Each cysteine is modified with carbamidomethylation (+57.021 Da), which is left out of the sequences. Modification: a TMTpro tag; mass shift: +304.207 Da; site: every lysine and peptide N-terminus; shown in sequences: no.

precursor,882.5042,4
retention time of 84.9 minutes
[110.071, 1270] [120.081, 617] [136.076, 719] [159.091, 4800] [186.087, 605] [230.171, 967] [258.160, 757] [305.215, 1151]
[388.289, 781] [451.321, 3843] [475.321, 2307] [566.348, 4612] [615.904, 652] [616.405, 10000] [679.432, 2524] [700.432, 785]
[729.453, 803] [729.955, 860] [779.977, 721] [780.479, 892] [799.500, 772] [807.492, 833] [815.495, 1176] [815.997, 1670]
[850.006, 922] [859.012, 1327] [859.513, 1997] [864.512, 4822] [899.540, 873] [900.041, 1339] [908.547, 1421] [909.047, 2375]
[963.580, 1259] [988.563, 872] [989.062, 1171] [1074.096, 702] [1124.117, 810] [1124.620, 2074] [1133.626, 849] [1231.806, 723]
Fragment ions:
* 451.321 = y1 +K
* 566.348 = y2 +D
* 679.432 = y3 +L
* 807.492 = y4 +Q
* 864.512 = y5 +G
* 963.580 = y6 +V
* 475.321 = b2 +GL
* 700.432 = b4 +PQ
* 799.500 = b5 +V
* 1231.806 = b6 +K
* 616.405 = b6++
* 729.453 = b8++ +PE
* 779.977 = b9++ +T
* 815.495 = b10++ +A
* 859.012 = b11++ +S
* 908.547 = b12++ +V
* 988.563 = b13++ +C
* 850.006 = b11-H2O++
* 899.540 = b12-H2O++
* 900.041 = b12-NH3++
* 1074.096 = b15-NH3++
* 1124.117 = b16-H2O++
* 1124.620 = b16-NH3++
* 186.087 = int GQ
* 159.091 = imm(W)
* 305.215 = intact tag
* 729.955 = b8++ M+1
* 780.479 = b9++ M+1
* 815.997 = b10++ M+1
* 859.513 = b11++ M+1
* 909.047 = b12++ M+1
* 989.062 = b13++ M+1
Proposed sequence: GLPQVKPETASVCSTTLWVGQLDK - near certain
PTMs: only the fixed ones; Backbone bonds with an ion: 16 of 23; Protein match: SR-related and CTD-associated factor 4 (SCAF4, O95104); Position in protein: 494-517; Taxon: Homo sapiens; Measured neutral mass: 3525.988 Da

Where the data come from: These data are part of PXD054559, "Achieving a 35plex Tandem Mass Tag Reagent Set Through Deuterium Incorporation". The sample was obtained from Homo sapiens. Recorded for this sample: material: cells. enzyme=trypsin. Precursor fragmentation: HCD.